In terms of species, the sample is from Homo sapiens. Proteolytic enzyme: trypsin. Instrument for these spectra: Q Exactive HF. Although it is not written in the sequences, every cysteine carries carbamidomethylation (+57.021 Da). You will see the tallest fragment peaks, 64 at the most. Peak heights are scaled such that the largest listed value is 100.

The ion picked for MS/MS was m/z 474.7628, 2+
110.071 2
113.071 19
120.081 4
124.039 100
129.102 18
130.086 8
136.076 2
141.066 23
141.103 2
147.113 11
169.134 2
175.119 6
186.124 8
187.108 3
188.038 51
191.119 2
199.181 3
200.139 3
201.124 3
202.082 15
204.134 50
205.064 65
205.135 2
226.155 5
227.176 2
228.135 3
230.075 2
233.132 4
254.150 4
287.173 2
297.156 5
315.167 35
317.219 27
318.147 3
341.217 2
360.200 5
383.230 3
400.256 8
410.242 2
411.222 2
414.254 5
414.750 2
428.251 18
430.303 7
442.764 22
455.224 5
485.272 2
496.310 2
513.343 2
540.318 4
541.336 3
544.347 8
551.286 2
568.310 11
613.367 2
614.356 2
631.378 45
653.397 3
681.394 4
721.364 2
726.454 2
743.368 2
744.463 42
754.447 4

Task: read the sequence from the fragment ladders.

Precursor m/z = 474.7628, charge = 2+, neutral mass = 947.511 Da.

Series: y; read from: C-terminus; start: water plus a proton (19.018):
y1 147.113: +128.095 = K
y2 204.134: +57.021 = G
y3 317.219: +113.085 = L/I
y4 430.303: +113.084 = L/I
y5 544.347: +114.044 = N
y6 631.378: +87.031 = S
y7 744.463: +113.085 = L/I
Whole peptide (MH+) minus the last y ion: 204.06 = a gap (could be G + M(+15.99), in either order)

The b ladder begins at 1.007 (a proton) and is read from the N-terminus:
b2 205.064: +204.057 = a gap (could be G + M(+15.99), in either order)
b3 318.147: +113.083 = L/I

Partial sequence: <gap 204.057>LSNLLGK. Each L may be isoleucine.

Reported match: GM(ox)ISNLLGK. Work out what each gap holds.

Gap 204.057 -> GM(ox) (204.057)
The whole peptide comes to 947.511 Da, against 947.511 measured.

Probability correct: 0.99
Identified fragments: y1-H2O = 129.102, y1-NH3 = 130.086, b2-CH4SO = 141.066, y1 = 147.113, y2-H2O = 186.124, y2-NH3 = 187.108, y2 = 204.134, b2 = 205.064, b3-CH4SO = 254.150, int. ISN-H2O = 297.156, int. ISN = 315.167, y3 = 317.219, b3 = 318.147, int. NLL = 341.217, int. ISNL = 428.251, y4 = 430.303, p-CH4SO++ = 442.764, b5-CH4SO = 455.224, y5 = 544.347, b6-CH4SO = 568.310, y6-H2O = 613.367, y6-NH3 = 614.356, y6 = 631.378, b7-CH4SO = 681.394, y7-H2O = 726.454, y7 = 744.463